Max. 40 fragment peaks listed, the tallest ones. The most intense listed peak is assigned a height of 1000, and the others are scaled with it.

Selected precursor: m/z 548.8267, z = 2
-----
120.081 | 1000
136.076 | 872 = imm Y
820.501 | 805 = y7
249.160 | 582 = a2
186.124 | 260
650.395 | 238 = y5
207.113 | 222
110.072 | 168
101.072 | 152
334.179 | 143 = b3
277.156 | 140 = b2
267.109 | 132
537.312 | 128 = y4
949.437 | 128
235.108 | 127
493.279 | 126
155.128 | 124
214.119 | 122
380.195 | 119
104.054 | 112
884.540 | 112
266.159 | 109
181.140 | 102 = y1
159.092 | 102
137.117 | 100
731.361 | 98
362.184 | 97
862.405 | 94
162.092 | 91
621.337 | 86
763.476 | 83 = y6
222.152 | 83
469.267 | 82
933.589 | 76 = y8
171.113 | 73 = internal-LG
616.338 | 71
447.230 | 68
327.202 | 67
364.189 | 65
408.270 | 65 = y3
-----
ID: YLGLLENLR(+6.02) [99%]
PTMs: a heavy SILAC label on R9 | Chemical formula: C44[13C]6H83N13O14 | Error: +0.4 ppm | Share of listed intensity explained: 45% | Backbone bonds with an ion: 7 of 8 | Source protein: Unconventional myosin-Ic (MYO1C, O00159) | Protein positions: 648-656 | Taxon: Homo sapiens | Order not fixed by the main ion series: N7-L8

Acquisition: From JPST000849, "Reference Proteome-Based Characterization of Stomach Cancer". The sample material stems from Homo sapiens. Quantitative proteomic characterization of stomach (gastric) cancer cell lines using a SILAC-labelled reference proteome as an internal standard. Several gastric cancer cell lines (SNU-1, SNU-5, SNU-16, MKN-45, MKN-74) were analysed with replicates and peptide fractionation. Conditions of this sample: strain: SNU-16; material: cells; health: stomach cancer; fraction: fraction 6. The sample was digested using trypsin. Instrument: Q Exactive, HCD.